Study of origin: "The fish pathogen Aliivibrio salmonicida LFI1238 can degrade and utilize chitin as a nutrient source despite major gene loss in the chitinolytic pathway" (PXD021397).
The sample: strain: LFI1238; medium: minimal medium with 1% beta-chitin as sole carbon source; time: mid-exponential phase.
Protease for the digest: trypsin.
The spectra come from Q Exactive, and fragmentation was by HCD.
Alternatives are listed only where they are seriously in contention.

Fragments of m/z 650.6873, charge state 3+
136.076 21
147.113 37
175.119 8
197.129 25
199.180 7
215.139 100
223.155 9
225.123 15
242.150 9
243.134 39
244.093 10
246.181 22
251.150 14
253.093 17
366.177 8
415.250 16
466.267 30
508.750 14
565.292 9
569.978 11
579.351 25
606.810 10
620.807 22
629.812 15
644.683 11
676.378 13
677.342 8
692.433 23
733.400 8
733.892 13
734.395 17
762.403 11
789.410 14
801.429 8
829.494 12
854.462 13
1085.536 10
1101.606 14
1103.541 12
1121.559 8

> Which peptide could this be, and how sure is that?
ELLQDHLNSAHLIGYVK [99%]

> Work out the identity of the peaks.
m/z 136.076: imm. Y
m/z 147.113: y1
m/z 215.139: a2
m/z 223.155: int HL-CO
m/z 225.123: b2-H2O
m/z 242.150: int LQ
m/z 243.134: b2
m/z 244.093: int QD
m/z 246.181: y2
m/z 251.150: int HL
m/z 253.093: int DH
m/z 366.177: int DHL
m/z 415.250: y7(2+)
m/z 466.267: y4
m/z 569.978: y15(3+)
m/z 579.351: y5
m/z 620.807: b11-H2O(2+)
m/z 629.812: b11(2+)
m/z 644.683: precursor-H2O(3+)
m/z 676.378: y12(2+)
m/z 692.433: y6
m/z 733.892: y13(2+)
m/z 734.395: y13(2+) iso1
m/z 762.403: b14-H2O(2+)
m/z 789.410: y14-NH3(2+)
m/z 829.494: y7
m/z 854.462: y15(2+)
m/z 1101.606: y10
m/z 1103.541: b10-H2O
m/z 1121.559: b10